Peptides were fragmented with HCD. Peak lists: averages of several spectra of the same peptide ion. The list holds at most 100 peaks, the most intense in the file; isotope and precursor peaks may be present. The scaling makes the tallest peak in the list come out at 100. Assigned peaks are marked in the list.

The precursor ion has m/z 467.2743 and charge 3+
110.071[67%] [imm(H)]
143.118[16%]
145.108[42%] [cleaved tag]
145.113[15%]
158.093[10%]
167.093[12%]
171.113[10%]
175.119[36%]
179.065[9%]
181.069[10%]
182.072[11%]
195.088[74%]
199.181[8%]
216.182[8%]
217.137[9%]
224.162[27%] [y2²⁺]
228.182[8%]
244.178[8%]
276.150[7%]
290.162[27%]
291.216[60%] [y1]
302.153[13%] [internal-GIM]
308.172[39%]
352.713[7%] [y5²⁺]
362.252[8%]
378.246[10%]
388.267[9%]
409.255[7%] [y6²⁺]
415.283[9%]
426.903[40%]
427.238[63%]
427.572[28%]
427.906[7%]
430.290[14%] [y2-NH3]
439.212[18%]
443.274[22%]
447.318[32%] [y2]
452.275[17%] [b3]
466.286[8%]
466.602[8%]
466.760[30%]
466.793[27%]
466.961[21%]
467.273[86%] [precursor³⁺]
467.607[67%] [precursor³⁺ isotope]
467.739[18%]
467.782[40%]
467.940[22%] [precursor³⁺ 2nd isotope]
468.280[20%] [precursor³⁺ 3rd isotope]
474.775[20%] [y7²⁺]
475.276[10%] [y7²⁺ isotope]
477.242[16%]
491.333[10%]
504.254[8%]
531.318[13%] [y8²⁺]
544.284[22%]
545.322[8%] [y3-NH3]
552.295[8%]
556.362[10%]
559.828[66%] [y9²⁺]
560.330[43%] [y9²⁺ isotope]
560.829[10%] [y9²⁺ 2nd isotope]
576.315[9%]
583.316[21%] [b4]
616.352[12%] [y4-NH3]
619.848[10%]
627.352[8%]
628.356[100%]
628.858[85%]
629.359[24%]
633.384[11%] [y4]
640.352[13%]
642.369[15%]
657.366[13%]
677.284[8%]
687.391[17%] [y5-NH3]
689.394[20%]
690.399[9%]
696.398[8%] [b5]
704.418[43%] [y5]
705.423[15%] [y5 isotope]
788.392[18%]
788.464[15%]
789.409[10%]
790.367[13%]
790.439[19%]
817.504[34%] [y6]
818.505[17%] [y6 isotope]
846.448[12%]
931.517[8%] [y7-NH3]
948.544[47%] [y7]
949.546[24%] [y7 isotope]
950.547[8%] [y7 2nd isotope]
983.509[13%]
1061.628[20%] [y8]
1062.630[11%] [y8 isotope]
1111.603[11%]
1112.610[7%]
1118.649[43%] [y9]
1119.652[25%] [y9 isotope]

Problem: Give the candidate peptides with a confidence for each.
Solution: [iTRAQ4plex]-HGIMIAADRK[iTRAQ4plex] [0.99]

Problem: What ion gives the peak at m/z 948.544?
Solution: The m/z 948.544 peak is y7, meaning the last 7 residues (MIAADRK), charge 1+.

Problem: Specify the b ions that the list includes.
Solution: b3, b4 and b5.